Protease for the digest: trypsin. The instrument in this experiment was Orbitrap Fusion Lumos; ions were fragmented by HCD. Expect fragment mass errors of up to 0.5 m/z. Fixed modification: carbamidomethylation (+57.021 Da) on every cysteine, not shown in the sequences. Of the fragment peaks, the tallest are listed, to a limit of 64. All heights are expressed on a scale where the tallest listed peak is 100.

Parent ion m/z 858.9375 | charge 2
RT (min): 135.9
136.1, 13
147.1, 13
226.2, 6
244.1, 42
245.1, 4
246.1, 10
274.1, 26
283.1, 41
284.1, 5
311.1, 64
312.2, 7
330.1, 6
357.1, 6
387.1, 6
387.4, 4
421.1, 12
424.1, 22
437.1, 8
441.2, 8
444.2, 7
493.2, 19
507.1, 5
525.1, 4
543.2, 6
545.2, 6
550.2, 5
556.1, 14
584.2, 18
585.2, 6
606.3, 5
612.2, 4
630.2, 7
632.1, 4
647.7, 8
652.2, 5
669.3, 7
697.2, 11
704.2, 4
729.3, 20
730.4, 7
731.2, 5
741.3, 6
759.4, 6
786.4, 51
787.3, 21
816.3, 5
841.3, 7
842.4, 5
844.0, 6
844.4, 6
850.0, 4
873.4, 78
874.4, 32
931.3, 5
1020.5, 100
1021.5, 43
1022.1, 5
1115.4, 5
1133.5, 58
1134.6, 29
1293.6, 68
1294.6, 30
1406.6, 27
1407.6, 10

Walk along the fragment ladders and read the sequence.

Given a precursor m/z of 858.9375 and a charge of 2+, the neutral mass equals 1715.860 Da.

y ladder, starting at 19.018 for water plus a proton, read from the C-terminus:
y1 147.1: +128.1 = K/Q
y2 244.1: +97.0 = P
y3 357.1: +113.0 = L/I
y4 444.2: +87.1 = S
y5 545.2: +101.0 = T
y7 729.3: +184.1 = possibly A + L/I, or P + S (order not shown)
y8 786.4: +57.1 = G
y9 873.4: +87.0 = S
y10 1020.5: +147.1 = F
y11 1133.5: +113.0 = L/I
y12 1293.6: +160.1 = C(+57.02)
y13 1406.6: +113.0 = L/I
Whole peptide (MH+) minus the last y ion: 310.3 = possibly F + Y, or M(+15.99) + Y (order not shown)

Take a proton (1.007) as the start and read the b series from the N-terminus:
b2 311.1: +310.1 = possibly F + Y, or M(+15.99) + Y (order not shown)
b3 424.1: +113.0 = L/I
b4 584.2: +160.1 = C(+57.02)
b5 697.2: +113.0 = L/I
b6 844.4: +147.2 = F
b7 931.3: +86.9 = S

Together the steps give [gap 310.1]LCLFSG[gap 184.1]TSLP(K/Q), with each open stretch written as its mass. Each L may be isoleucine.

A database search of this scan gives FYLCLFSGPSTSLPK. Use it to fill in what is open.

310.1: FY, 310.132 by calculation
184.1: PS, 184.085 by calculation
Its calculated mass is 1715.859 Da, and the precursor gives 1715.860.

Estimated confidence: 0.99
Marked peaks: 147.1: y1; 244.1: y2; 357.1: y3; 444.2: y4; 545.2: y5; 729.3: y7; 786.4: y8; 873.4: y9; 437.1: y9²⁺; 1020.5: y10; 1133.5: y11; 1293.6: y12; 647.7: y12²⁺; 1406.6: y13; 311.1: b2; 424.1: b3; 584.2: b4; 697.2: b5; 844.4: b6; 931.3: b7; 226.2: y2-H2O; 1115.4: y11-H2O; 283.1: a2; 556.1: a4; 669.3: a5; 816.3: a6; 850.0: prec-H2O²⁺; 136.1: imm(Y); 585.2: b4+i; 730.4: y7+i; 787.3: y8+i; 874.4: y9+i; 1021.5: y10+i; 1134.6: y11+i; 1294.6: y12+i; 1407.6: y13+i